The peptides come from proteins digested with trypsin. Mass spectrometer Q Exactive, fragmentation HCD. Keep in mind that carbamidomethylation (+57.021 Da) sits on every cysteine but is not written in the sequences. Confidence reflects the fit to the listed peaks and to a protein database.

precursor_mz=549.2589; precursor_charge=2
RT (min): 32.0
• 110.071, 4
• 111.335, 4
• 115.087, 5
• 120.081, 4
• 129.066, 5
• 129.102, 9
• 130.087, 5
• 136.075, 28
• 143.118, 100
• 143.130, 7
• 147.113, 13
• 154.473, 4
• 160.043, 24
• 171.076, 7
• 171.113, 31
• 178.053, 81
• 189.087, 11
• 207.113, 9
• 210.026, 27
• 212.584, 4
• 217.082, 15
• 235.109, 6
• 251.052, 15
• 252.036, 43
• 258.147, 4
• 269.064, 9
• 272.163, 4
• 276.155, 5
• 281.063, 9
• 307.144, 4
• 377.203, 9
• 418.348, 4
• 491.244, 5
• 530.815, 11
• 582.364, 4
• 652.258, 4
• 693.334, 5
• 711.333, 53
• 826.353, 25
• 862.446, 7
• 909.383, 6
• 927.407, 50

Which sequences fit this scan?
GITDYGNTEK, very strong

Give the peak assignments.
129.102 y1-H2O, 130.087 y1-NH3, 136.075 immonium Y, 143.118 a2, 147.113 y1, 171.113 b2, 189.087 internal TD-CO, 217.082 internal TD, 258.147 y2-H2O, 272.163 b3, 276.155 y2, 377.203 y3, 491.244 y4, 711.333 y6, 826.353 y7, 909.383 y8-H2O, 927.407 y8

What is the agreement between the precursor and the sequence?
The m/z calculates to 549.2591, so the error is -0.4 ppm.

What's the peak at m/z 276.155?
The annotation at m/z 276.155 is y2, which stands for the last 2 residues (EK), charge 1+.

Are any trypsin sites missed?
Missed cleavages: none.